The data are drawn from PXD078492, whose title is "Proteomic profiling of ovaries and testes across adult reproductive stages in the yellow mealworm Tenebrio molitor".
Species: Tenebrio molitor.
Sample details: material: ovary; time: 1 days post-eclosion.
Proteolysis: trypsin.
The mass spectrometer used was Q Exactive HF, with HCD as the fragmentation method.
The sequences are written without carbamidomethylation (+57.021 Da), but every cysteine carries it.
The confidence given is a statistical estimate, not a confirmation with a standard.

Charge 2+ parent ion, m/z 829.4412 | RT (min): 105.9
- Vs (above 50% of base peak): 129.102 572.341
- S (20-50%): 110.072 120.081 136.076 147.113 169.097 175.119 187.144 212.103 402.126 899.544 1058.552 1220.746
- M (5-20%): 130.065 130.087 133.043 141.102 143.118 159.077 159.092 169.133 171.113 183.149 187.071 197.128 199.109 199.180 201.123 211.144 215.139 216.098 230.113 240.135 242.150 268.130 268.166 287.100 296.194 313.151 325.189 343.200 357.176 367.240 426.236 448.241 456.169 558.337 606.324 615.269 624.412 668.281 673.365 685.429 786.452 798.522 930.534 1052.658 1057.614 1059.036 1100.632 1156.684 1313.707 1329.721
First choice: DGNDVVCVLIPSQIK with an M+1 precursor (probable)
Molecular formula: C71H121N19O24S
Calculated monoisotopic mass: 1655.8553 Da
Matched intensity: 25%
Bond coverage: 8 of 14
Precursor neutral mass: 1656.868 Da (M+1 peak)
Stretches of unproven order: D1-N3, C7-V8, P11-I14
What each peak is:
mz,ion
129.102,y_1-H2O
130.087,y_1-NH3
133.043,immonium C(cam)
147.113,y_1
287.100,b_3
402.126,b_4
572.341,y_5
685.429,y_6
798.522,y_7
1057.614,y_9
1156.684,y_10